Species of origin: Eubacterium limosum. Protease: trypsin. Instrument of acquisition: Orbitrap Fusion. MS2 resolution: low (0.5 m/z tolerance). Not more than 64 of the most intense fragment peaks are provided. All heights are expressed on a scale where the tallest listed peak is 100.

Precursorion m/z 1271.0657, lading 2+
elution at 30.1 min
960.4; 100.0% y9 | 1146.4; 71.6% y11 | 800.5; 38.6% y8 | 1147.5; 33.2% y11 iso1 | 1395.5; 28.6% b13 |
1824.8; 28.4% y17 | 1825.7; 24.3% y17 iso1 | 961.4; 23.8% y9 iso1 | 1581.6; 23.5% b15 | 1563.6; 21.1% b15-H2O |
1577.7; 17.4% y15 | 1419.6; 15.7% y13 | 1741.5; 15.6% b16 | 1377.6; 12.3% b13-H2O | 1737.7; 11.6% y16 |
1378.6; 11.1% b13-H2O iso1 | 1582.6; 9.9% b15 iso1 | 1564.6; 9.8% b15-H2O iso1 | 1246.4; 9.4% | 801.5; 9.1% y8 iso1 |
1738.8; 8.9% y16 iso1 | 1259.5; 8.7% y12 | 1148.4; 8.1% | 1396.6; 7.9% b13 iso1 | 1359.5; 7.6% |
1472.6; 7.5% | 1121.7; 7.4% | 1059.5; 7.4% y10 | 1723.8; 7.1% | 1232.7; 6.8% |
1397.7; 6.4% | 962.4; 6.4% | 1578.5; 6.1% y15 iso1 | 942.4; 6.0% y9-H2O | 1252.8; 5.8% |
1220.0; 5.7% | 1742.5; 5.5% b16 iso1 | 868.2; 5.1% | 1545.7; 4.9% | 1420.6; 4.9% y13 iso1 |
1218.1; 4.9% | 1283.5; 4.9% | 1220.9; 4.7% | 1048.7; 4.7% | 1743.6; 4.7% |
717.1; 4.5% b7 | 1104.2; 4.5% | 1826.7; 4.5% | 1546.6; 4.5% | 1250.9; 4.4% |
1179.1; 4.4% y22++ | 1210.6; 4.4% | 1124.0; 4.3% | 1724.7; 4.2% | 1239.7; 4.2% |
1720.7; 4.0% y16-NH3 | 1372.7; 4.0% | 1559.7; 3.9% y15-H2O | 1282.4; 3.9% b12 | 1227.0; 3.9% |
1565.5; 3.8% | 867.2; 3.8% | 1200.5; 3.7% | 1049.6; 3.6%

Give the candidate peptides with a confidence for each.
#1 LADSGC(cam)ISC(cam)GTC(cam)ISVC(cam)PTGALGER	very high

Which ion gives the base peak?
m/z 960.4 corresponds to y9, i.e. the last 9 residues (CPTGALGER), charge 1+.